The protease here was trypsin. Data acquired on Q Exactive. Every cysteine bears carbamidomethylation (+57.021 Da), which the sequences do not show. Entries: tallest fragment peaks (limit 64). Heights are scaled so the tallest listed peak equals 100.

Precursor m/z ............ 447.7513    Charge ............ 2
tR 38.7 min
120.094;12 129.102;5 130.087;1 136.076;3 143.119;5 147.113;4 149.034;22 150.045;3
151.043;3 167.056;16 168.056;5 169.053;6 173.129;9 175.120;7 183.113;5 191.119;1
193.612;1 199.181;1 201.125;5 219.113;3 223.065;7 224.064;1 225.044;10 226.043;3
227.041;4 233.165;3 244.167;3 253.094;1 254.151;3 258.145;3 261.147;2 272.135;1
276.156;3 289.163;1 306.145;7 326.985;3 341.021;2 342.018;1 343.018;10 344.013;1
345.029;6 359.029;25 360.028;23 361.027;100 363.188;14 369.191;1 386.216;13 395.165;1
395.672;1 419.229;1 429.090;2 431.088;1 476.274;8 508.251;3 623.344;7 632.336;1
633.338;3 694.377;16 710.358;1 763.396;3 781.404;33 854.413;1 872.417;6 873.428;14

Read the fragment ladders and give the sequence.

Precursor record: m/z 447.7513 | charge 2+ | neutral mass 893.488 Da.

y ladder (C-terminus first), start = water + proton (19.018):
y1 147.113: +128.095 = K
y2 276.156: +129.043 = E
y3 363.188: +87.032 = S
y4 476.274: +113.086 = L/I
y5 623.344: +147.070 = F
y6 694.377: +71.033 = A
y7 781.404: +87.027 = S
Remainder from the last y ion to MH+: 113.09 = L/I

b series, read from the N-terminus, starting from a proton (1.007):
b2 201.125: +200.118 = a gap that may be L/I + S, or T + V (this step gives no order)
b4 419.229: +218.104 = a gap that may be A + F (this step gives no order)

Assigned peptide ISAFLSEK, theoretical mass 893.486 Da. Note that the steps do not separate L from I.

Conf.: high, 99%
Ions assigned:
ion	m/z
y1-H2O	129.10
y1-NH3	130.09
y1	147.11
a2	173.13
b2-H2O	183.11
b2	201.13
a3	244.17
b3-H2O	254.15
y2-H2O	258.15
y2	276.16
int SAF	306.15
y3	363.19
b4	419.23
y4	476.27
y5	623.34
y6	694.38
y7-H2O	763.40
y7	781.40